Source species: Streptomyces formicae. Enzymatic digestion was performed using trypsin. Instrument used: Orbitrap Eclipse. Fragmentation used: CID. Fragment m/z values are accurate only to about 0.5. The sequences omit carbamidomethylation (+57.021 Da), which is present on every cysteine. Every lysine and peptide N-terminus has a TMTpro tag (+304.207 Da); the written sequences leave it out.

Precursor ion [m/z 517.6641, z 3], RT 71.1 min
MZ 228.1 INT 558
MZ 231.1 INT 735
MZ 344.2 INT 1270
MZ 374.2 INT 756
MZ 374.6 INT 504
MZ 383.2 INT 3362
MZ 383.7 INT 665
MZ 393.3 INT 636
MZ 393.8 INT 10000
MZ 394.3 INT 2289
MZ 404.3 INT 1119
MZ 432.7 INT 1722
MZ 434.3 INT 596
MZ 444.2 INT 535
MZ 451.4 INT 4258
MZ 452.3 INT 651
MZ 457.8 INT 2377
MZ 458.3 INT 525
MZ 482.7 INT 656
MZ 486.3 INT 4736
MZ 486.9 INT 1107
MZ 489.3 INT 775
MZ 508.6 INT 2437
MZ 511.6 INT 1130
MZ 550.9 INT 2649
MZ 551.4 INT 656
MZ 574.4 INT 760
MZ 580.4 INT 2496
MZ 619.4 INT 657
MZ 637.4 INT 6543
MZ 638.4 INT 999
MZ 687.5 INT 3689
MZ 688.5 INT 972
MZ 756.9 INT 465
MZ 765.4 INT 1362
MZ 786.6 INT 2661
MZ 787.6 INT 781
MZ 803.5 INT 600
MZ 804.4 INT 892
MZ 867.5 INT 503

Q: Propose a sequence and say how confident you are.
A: VAVLVQGEK
Match confidence: 0.99

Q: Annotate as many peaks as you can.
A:
ion	m/z
b4++	344.2
y4-H2O++	374.2
y4++	383.2
b5++	393.8
b1	404.3
y5++	432.7
y1-NH3	434.3
y1	451.4
y1 M+1	452.3
b6++	457.8
b7++	486.3
y6++	489.3
precursor-H2O+++	511.6
b8++	550.9
y2	580.4
y3-H2O	619.4
y3	637.4
y3 M+1	638.4
b4	687.5
b4 M+1	688.5
y4	765.4
b5	786.6
b5 M+1	787.6

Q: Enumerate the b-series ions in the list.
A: b1, b4, b5, b6, b7 and b8.

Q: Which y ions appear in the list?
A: y1, y2, y3, y4, y5 and y6.

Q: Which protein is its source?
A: Branched-chain amino acid transport ATP-binding protein LivG (KY5_1967, A0A291Q666), residues 237 to 245.

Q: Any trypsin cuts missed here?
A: No missed cleavages.